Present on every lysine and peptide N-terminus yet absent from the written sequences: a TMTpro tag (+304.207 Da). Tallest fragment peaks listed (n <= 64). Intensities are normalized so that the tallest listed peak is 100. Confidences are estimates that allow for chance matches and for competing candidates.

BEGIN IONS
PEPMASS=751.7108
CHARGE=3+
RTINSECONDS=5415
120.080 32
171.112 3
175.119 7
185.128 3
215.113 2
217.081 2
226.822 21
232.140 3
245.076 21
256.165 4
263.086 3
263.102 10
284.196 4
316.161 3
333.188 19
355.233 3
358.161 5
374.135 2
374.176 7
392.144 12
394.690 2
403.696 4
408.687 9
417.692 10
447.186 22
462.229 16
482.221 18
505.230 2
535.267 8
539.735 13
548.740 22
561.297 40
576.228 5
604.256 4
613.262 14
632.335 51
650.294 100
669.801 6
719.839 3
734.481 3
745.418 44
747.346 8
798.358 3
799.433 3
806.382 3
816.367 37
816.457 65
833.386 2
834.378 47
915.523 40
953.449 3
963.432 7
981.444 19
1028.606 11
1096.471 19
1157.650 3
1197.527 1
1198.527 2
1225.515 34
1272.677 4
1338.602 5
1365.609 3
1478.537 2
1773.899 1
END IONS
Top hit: DDDPSFDELVALAVETGR, 99%
PTMs: only the fixed ones
Theoretical neutral mass: 2252.1133 Da
Error: -1.2 ppm
Neutral mass: 2252.111 Da
Stretches of unproven order: D1-D2
Peak annotations: 120.08 is imm(F) | 171.11 is int. VA | 175.12 is y(1) | 185.13 is int. AL | 215.11 is y(2)-NH3 | 217.08 is int. DE-CO | 232.14 is y(2) | 245.08 is int. DE | 256.17 is int. ALA | 263.10 is int. FD | 284.20 is int. LVA | 316.16 is y(3)-NH3 | 333.19 is y(3) | 355.23 is int. VALA | 358.16 is int. DEL | 374.14 is int. FDE-H2O | 392.14 is int. FDE | 447.19 is int. DPSF | 462.23 is y(4) | 505.23 is int. FDEL | 535.27 is b(2) | 561.30 is y(5) | 576.23 is int. PSFDE | 632.34 is y(6) | 650.29 is b(3) | 745.42 is y(7) | 747.35 is b(4) | 799.43 is y(8)-NH3 | 806.38 is a(5) | 816.37 is b(5)-H2O | 816.46 is y(8) | 834.38 is b(5) | 915.52 is y(9) | 953.45 is a(6) | 963.43 is b(6)-H2O | 981.44 is b(6) | 1028.61 is y(10) | 1096.47 is b(7) | 1157.65 is y(11) | 1197.53 is a(8) | 1225.52 is b(8) | 1272.68 is y(12) | 1338.60 is b(9)

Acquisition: Proteins were cut into peptides with trypsin. MS/MS acquired on Orbitrap Fusion Lumos.